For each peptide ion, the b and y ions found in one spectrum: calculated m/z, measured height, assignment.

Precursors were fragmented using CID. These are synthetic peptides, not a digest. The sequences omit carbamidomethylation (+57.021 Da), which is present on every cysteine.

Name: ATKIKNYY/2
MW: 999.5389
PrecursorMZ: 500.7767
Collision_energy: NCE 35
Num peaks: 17
173.092 60 b2
182.081 150 y1
294.145 10 y4++
301.187 150 b3
328.708 20 b6++
345.145 150 y2
410.240 280 b7++
414.271 999 b4
459.187 90 y3
465.258 310 y7++
542.366 120 b5
587.282 320 y4
656.409 140 b6
700.366 589 y5
819.472 220 b7
828.461 280 y6
929.509 10 y7

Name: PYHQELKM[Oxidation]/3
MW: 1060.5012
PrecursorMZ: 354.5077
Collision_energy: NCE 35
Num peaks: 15
166.053 237 y1
199.595 105 b3++
263.624 210 b4++
294.148 237 y2
328.145 315 b5++
384.687 53 b6++
398.182 500 b3
401.200 131 y6++
407.232 263 y3
448.735 263 b7++
482.731 999 y7++
536.275 105 y4
655.283 26 b5
664.333 53 y5
768.367 53 b6

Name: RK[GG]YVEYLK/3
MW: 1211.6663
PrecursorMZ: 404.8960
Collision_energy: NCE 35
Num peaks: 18
147.113 80 y1
200.127 30 b2++
260.197 50 y2
276.655 30 y4++
281.658 220 b3++
326.189 260 y5++
331.193 689 b4++
395.714 240 b5++
399.246 100 b2
423.260 360 y3
477.246 90 b6++
533.788 120 b7++
552.303 999 y4
562.310 180 b3
651.371 250 y5
661.378 80 b4
790.421 10 b5
814.435 40 y6

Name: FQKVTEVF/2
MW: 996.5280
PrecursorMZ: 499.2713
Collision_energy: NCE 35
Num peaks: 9
166.086 330 y1
265.155 90 y2
276.134 30 b2
394.197 80 y3
416.732 320 b7++
425.737 50 y7++
604.345 20 b5
733.388 220 b6
832.456 999 b7

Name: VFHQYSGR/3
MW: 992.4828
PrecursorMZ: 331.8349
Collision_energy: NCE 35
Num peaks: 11
175.119 30 y1
232.140 40 y2
247.144 20 b2
305.651 30 y5++
319.172 100 y3
374.180 190 y6++
381.682 10 b6++
384.203 50 b3
447.714 999 y7++
482.236 20 y4
610.294 30 y5

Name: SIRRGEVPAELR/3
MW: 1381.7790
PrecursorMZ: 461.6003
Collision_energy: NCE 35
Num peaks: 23
175.119 90 y1
201.123 20 b2
257.166 30 b4++
285.677 40 b5++
288.203 629 y2
293.171 100 y5++
342.706 20 y6++
350.198 320 b6++
357.224 40 b3
399.733 100 b7++
407.227 10 y7++
417.246 70 y3
435.738 30 y8++
448.259 60 b8++
483.778 210 b9++
488.283 50 y4
513.326 20 b4
548.299 999 b10++
585.336 260 y5
591.839 60 y10++
604.841 100 b11++
648.381 20 y11++
684.404 70 y6